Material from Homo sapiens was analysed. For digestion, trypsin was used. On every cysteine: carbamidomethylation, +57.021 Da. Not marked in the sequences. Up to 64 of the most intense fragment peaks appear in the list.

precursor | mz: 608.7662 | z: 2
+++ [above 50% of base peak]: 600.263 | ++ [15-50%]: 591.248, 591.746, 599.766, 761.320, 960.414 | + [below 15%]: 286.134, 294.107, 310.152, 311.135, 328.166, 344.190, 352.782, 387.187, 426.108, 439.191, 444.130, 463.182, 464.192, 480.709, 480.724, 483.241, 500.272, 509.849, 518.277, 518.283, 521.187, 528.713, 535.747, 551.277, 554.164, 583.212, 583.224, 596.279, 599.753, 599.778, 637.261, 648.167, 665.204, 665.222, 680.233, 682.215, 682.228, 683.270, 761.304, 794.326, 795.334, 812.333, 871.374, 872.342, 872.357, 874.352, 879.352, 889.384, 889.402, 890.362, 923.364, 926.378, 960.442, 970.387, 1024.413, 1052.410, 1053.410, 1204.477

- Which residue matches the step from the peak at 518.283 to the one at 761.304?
  The residue matching the gap of 243.021 is tyrosine (Y) with phosphorylation, residue mass 243.030.

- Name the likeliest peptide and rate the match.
  QQAQY[+79.9663]LEEK
Certainty: 99%
Other possibilities: none found

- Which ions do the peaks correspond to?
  {"b3-H2O": 310.152, "b3-NH3": 311.135, "b3": 328.166, "y3-H2O": 387.187, "b4-NH3": 439.191, "y7^2": 480.709, "y4-H2O": 500.272, "y4": 518.283, "parent-H2O^2": 599.766, "parent-NH3^2": 600.263, "b5-NH3": 682.228, "y5": 761.304, "b6-H2O": 794.326, "b6": 812.333, "y6-H2O": 871.374, "y6-NH3": 872.342, "y6": 889.384, "b7-H2O": 923.364, "y7": 960.414, "b8-H2O": 1052.410, "b8-NH3": 1053.410}